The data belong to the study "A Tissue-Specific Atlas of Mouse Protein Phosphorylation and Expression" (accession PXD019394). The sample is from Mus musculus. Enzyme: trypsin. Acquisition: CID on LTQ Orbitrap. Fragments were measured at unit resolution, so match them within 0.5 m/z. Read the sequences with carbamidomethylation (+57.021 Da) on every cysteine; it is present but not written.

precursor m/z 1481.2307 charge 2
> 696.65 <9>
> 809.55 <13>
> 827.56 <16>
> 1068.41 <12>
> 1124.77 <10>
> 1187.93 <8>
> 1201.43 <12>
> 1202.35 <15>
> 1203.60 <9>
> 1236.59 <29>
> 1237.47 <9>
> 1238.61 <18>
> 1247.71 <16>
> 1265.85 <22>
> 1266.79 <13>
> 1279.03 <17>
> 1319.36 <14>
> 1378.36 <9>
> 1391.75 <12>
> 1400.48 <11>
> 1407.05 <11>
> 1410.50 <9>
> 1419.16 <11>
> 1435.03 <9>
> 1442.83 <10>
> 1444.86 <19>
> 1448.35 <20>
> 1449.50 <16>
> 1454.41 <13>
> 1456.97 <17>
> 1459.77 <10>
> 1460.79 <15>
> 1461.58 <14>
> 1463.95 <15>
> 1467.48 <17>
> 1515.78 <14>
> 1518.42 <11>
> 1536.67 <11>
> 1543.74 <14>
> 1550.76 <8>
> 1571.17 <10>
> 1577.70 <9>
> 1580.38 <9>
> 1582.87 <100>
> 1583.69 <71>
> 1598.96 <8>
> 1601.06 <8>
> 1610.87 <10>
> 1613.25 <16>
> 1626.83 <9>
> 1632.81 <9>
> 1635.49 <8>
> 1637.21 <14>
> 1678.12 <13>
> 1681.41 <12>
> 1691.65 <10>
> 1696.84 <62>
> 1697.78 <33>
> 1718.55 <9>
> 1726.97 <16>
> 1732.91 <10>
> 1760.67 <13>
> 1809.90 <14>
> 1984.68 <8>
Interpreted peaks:
- a15 or y15-NH3, 1582.87
- y16, 1696.84
- y16 isotope, 1697.78
- y12, 1236.59
- b12, 1265.85
- b12-H2O, 1247.71
- b8, 827.56
- y17, 1809.90
- b8-H2O, 809.55
- b12 isotope, 1266.79
- y20(2+), 1068.41
- b15, 1610.87
- a11 or y21(2+), 1124.77
- y12 isotope, 1237.47
Candidates: {"SPDTSLLLPDLLPM[+15.9949]TDPFGSTSDAVIDK": "90%"}
PTMs: oxidation on M14; Formula: C130H209N29O47S; Calculated monoisotopic mass: 2960.4576 Da; Intensity explained: 35%; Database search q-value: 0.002; Source protein: AP2-associated protein kinase 1 (Aak1, Q3UHJ0); Protein's organism: Mus musculus